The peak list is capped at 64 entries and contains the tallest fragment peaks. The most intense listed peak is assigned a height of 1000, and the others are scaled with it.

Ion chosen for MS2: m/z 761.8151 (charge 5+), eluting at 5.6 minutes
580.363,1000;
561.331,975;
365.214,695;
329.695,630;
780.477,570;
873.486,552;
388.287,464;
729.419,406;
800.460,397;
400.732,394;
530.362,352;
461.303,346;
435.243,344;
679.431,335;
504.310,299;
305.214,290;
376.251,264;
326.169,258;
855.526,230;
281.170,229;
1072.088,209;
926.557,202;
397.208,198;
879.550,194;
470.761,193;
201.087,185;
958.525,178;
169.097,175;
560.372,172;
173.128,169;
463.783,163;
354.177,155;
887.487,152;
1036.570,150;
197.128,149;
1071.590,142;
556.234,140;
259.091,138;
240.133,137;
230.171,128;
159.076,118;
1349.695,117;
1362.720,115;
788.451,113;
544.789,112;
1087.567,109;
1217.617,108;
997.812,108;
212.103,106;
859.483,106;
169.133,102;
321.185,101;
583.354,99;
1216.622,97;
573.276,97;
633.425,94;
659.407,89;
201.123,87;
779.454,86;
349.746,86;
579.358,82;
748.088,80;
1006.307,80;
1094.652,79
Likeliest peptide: [TMTpro]-AQGPAASAEEPK[TMTpro]PVEAPAANSDQTVTVK[TMTpro]E [99%]
PTMs: a TMTpro tag on the N-terminus, a TMTpro tag on K12 and a TMTpro tag on K28
Molecular formula: C146[13C]21H273N37[15N]6O56
Precursor error: +0.7 ppm
Explained intensity: 54%
Backbone bonds with an ion: 15 of 28
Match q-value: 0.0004
From protein: Brain acid soluble protein 1 (BASP1, P80723)
Residues: 199-227
Taxon: Homo sapiens
Precursor neutral mass: 3804.039 Da
Explained peaks: 580.363 y2, 679.431 y3, 780.477 y4, 879.550 y5, 376.251 b1, 504.310 b2, 561.331 b3, 729.419 b5, 800.460 b6, 887.487 b7, 958.525 b8, 1087.567 b9, 1216.622 b10, 873.486 b12^2+, 1071.590 b16^2+, 240.133 PAA internal, 326.169 PVE internal, 354.177 QGPA internal, 397.208 PVEA internal, 556.234 PAANSD internal, 633.425 TVK[TMTpro] internal, 659.407 EPK[TMTpro] internal, 788.451 EEPK[TMTpro] internal, 855.526 PK[TMTpro]PVE internal, 926.557 PK[TMTpro]PVEA internal, 305.214 cleaved tag, 1072.088 b16^2+ isotope, 1217.617 b10 isotope

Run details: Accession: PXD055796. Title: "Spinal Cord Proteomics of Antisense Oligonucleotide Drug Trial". The sample comes from Homo sapiens. The sample: run type: fraction series; material: spinal cord tissue; extract: high-pH reversed-phase peptide fraction; fraction: 58. Protein digestion was performed with trypsin. How were the spectra acquired? On Orbitrap Astral, using HCD.